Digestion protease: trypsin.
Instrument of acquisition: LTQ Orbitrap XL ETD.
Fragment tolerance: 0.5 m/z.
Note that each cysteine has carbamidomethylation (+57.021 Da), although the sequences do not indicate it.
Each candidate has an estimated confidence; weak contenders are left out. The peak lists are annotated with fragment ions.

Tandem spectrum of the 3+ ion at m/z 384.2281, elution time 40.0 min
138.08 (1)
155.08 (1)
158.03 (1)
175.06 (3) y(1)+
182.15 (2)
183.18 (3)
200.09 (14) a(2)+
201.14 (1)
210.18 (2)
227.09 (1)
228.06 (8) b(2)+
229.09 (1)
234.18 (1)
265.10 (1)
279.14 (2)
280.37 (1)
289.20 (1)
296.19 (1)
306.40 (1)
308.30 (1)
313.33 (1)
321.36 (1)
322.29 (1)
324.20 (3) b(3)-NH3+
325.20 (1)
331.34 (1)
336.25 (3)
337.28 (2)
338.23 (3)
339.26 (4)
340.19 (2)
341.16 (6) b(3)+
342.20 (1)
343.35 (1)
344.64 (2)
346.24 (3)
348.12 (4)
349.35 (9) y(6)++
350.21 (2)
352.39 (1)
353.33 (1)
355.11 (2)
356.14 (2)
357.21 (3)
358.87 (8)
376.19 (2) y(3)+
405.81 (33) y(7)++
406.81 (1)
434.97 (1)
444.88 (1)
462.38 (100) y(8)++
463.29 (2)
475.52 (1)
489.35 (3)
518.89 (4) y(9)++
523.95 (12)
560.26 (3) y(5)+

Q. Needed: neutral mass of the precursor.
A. First m/z − 1.00728, then × 3: 1149.662 Da.

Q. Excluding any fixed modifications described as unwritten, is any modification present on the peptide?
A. None.

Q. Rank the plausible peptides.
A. NLIIHAISNR (confidence 0.99)

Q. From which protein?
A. ATP-dependent RNA helicase (TCDM_04530, V5BGH6), residues 51 to 60.

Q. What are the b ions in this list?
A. b2 and b3.